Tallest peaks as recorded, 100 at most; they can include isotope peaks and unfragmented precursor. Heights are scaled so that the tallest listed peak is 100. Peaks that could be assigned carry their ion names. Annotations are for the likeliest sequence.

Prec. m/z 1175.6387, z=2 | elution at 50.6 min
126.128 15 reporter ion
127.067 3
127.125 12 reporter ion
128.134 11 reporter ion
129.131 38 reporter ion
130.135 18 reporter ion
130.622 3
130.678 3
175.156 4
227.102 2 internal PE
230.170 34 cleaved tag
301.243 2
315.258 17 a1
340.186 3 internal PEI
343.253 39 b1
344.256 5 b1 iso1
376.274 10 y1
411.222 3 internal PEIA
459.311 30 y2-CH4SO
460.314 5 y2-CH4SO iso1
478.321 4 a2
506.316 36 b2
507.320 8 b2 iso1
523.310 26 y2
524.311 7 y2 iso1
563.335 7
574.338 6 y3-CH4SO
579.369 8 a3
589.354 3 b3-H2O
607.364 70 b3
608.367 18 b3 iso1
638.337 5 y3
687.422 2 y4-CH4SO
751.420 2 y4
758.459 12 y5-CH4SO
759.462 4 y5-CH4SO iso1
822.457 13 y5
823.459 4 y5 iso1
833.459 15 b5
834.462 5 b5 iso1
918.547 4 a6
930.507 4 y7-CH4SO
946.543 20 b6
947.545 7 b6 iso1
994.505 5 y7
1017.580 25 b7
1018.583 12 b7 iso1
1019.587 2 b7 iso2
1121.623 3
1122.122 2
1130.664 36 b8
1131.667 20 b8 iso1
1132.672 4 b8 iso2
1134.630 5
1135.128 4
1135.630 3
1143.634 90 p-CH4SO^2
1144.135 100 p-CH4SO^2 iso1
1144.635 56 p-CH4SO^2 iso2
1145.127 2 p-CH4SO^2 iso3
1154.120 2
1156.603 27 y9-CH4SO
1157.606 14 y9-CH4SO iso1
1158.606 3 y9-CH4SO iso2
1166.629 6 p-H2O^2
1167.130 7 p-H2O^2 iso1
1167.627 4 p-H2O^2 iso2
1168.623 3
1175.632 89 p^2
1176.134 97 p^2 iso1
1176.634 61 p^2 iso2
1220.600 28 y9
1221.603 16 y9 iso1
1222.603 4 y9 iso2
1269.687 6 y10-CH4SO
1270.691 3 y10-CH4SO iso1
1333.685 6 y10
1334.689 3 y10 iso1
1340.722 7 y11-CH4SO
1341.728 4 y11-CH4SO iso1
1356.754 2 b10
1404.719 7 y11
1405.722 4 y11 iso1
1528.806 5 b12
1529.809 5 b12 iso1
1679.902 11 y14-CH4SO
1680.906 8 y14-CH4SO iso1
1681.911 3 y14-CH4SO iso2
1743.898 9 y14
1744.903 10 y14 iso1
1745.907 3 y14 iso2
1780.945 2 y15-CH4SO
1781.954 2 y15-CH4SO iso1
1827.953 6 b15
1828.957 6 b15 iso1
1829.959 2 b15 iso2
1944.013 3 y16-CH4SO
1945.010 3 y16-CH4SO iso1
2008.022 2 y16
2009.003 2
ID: (tmt)-IYTPEIALPEGDALDM(ox)K(tmt)
Confidence in the match: almost certain, 99%
Also possible: none close
PTMs: a TMT 6/10/11-plex tag on the N-terminus, oxidation on M16 and a TMT 6/10/11-plex tag on K17
Molecular formula: C100[13C]8H174N20[15N]2O33S
Calculated monoisotopic mass: 2349.2543 Da
Precursor mass error: +3.6 ppm
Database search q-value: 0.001
From protein: DUF4198 domain-containing protein (DQK91_18590, A0A6P1ZCS2)
Organism: Oceanidesulfovibrio marinus
Precursor neutral mass: 2349.263 Da
Specificity: one end was not made by the enzyme
Order not shown by the fragments: P4-E5, P9-E10, G11-D12

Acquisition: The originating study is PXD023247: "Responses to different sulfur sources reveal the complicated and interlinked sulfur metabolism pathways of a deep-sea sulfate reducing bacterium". Taxon: Oceanidesulfovibrio marinus. Proteins were digested with trypsin. MS instrument: Q Exactive Plus | fragmentation: HCD.